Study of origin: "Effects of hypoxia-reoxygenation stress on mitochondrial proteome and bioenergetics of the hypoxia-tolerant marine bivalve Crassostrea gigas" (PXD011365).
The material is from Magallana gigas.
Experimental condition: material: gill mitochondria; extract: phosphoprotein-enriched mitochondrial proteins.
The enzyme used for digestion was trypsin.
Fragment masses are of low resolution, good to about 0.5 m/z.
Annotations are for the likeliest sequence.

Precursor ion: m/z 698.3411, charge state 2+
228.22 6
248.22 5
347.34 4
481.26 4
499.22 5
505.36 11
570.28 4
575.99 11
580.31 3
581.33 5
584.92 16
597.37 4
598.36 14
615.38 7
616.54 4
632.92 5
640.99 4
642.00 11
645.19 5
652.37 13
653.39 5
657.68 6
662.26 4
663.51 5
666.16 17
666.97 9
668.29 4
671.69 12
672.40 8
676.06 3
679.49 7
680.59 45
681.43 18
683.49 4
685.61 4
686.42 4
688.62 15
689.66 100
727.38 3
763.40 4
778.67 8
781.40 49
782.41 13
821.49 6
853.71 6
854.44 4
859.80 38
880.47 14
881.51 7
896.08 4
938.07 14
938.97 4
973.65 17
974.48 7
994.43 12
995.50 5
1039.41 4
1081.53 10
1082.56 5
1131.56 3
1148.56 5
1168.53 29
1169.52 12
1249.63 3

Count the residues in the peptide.
It contains 13 residues.

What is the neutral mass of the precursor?
1394.668 Da, i.e. (m/z − 1.00728) × 2.

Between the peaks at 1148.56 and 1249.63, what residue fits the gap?
The gap is 101.07, which matches threonine (T), residue mass 101.05.

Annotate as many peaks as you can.
y2 248.22, y3 347.34, y5 505.36, y6 652.37, y7 781.40, y8 880.47, y9 994.43, y10 1081.53, y11 1168.53, y11^2 584.92, y12^2 642.00, b2 228.22, b6 615.38, b11 1148.56, b12 1249.63, y7-18 763.40, y11-18^2 575.99, b5-17 499.22, b6-18 597.37, b6-17 598.36, b7-17 727.38, b11-17 1131.56, parent-18^2 689.66, y6 M+1 653.39, y7 M+1 782.41, y8 M+1 881.51, y9 M+1 995.50, y10 M+1 1082.56, y11 M+1 1169.52

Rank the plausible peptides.
#1 LNSSNVEM(+15.99)GTVTK [99%]

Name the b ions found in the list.
b2, b6, b11 and b12.

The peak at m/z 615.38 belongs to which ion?
Ion: b6. m/z: 615.38. Corresponds to the first 6 residues (LNSSNV), charge 1+.

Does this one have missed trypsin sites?
No.